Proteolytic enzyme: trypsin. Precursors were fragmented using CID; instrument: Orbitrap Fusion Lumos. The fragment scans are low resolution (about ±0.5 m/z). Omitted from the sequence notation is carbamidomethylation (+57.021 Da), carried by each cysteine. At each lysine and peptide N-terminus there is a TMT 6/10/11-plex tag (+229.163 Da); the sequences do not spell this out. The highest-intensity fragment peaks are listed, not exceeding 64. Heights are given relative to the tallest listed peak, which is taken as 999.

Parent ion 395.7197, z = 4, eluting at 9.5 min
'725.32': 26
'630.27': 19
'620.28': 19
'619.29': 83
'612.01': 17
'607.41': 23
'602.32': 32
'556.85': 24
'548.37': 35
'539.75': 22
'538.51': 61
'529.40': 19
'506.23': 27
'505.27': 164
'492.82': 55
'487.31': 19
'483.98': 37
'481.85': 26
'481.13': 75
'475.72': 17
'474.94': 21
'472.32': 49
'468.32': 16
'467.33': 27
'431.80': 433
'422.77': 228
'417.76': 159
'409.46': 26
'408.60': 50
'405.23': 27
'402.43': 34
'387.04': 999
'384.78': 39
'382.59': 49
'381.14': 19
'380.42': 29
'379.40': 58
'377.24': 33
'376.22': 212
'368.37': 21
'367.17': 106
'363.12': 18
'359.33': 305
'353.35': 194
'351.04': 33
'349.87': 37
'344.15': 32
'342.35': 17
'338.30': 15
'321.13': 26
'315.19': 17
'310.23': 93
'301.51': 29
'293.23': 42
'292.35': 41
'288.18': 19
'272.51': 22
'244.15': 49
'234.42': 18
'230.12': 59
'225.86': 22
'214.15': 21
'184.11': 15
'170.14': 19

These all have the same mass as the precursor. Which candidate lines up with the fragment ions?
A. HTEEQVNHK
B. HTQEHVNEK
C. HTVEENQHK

(B)
Matched b and y fragment ions: 10 for A, 22 for B and 13 for C.

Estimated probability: 99%
Peaks accounted for: b5++ 431.80 | b7+++ or y4++ 359.33 | b5-H2O++ 422.77 | y1 376.22 | y2 505.27 | b1 367.17 | y3++ 310.23 | y3 619.29 | y6++ 492.82 | y1 M+1 377.24 | y2 M+1 506.23 | b4 725.32 | y7++ 556.85 | y8++ 607.41 | y3 M+1 620.28